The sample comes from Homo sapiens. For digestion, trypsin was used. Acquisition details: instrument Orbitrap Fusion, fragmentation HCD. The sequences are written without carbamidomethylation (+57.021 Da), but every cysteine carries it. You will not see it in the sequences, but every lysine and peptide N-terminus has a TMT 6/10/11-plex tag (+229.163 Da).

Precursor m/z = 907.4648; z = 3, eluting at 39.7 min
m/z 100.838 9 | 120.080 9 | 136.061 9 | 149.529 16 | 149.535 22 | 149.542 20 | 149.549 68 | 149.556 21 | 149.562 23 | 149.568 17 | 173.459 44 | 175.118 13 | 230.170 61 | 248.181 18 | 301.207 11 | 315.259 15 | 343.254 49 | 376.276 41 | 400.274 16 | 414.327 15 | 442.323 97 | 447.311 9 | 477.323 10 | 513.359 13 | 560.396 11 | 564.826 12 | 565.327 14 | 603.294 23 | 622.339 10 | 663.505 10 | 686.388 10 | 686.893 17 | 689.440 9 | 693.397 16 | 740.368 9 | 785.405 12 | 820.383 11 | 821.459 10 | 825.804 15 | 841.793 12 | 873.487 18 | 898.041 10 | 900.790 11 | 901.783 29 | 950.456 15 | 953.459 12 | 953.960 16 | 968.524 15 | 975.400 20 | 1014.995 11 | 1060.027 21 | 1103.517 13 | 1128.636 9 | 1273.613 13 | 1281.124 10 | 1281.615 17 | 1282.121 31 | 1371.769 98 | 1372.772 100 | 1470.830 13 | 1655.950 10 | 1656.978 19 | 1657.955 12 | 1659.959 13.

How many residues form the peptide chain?
17 amino acid residues.

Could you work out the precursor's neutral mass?
The calculation (m/z − 1.00728) × 3 returns 2719.373 Da.

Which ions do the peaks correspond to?
y(1) +K at 376.276, y(2) +T at 477.323, y(4) +SE at 693.397, y(5) +Q at 821.459, y(6) +F at 968.524, y(10)^2+ at 873.487, b(4) at 603.294, b(7) +CPD at 975.400, b(9)^2+ +KF at 740.368, b(10)^2+ +C at 820.383, b(12)^2+ +LF at 950.456, p-17^3+ at 901.783, immonium F at 120.080, intact tag at 230.170

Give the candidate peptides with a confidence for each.
NGSDCPDKFCLFQSETK [good, 90%]

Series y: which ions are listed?
y1, y2, y4, y5, y6 and y10.

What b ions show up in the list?
b4, b7, b9, b10 and b12.